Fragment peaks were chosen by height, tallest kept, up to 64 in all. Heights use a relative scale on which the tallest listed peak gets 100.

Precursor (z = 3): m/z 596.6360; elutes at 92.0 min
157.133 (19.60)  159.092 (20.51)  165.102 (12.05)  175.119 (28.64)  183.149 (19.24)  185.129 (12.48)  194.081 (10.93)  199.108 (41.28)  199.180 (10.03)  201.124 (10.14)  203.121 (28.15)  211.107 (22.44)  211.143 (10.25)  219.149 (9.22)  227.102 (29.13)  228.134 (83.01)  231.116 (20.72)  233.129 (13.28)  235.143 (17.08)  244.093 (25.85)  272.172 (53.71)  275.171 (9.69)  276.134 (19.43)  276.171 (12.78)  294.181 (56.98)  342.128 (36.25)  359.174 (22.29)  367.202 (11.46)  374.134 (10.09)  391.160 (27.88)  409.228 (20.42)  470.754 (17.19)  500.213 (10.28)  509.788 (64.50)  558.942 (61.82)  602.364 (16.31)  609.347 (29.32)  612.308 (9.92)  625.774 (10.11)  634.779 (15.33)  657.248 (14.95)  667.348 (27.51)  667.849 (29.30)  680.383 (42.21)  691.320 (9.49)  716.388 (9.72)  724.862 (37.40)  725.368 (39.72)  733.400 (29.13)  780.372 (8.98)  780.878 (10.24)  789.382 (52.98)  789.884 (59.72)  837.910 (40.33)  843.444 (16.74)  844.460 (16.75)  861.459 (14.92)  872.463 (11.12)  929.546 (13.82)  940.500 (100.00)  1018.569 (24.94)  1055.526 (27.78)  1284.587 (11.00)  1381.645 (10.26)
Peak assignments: 175.119 y1 +R, 272.172 y2 +P, 409.228 y3 +H, 609.347 y5 +SL, 680.383 y6 +A, 843.444 y7 +Y, 940.500 y8 +P, 470.754 y8 2+, 1055.526 y9 +D, 780.878 y13 2+, 228.134 b2 +VQ, 359.174 b3 +M, 211.107 b2-NH3, 391.160 int FQD
Peptide: VQMVFQDPYASLHPR (99%)
Modifications: none
Elemental formula: C81H122N22O22S
Monoisotopic mass: 1786.8825 Da
Precursor mass error: +2.1 ppm
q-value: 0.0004
Protein: Peptide/opine/nickel uptake family ABC transporter, ATP-binding protein (SPO1547, Q5LT67)
Observed mass: 1786.886 Da
Order not fixed by the main ion series: V1-Q2, V4-Q6, S11-L12

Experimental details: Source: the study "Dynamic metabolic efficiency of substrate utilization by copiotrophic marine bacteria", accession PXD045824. Species in the dataset: Alteromonas macleodii and Ruegeria pomeroyi DSS-3. Conditions of this sample: strain: DSS-3; material: cells; medium: glucose + acetate. Proteolytic enzyme: trypsin. The instrument used was Orbitrap Fusion.